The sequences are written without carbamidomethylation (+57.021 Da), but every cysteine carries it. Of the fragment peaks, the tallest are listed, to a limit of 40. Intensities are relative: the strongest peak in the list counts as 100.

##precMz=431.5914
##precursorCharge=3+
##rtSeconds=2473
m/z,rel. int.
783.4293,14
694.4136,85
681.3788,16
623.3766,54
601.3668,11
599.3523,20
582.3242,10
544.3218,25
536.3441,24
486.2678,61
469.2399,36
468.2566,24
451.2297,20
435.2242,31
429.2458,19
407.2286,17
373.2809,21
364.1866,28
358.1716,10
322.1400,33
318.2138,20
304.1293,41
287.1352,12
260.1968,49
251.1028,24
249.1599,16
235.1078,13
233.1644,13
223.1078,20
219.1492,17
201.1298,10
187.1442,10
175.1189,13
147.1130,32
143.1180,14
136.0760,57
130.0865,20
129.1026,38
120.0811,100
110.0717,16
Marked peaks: y6 694.41, b5 486.27, imm. Y 136.08, y5 623.38, y2 260.20, internal ASY-H2O 304.13, y1-H2O 129.10, b5-NH3 469.24, internal ASY 322.14, y1 147.11, internal LASY 435.22, internal SYI 364.19, internal SY 251.10, y4 536.34, b5-H2O 468.26, y3 373.28, y1-NH3 130.09, internal SY-CO 223.11, b6 599.35, b4 429.25, internal TQG 287.14, internal ATQG 358.17, b6-NH3 582.32, y3++ 187.14
Best hit: KATQGLASYIIK 99%
PTMs: none; Elemental formula: C59H101N15O17; Explained intensity: 69%; Bonds covered: 8 of 11; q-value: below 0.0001; Source protein: Phospho-sugar mutase (pgcA, A0A0B7H150); Measured neutral mass: 1291.752 Da; Stretches of unproven order: K1-Q4

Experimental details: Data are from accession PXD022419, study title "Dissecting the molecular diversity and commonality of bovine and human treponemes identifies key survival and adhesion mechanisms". Sample conditions: organism: Treponema phagedenis; material: cell pellet. Protease for the digest: trypsin. Instrument | Q Exactive.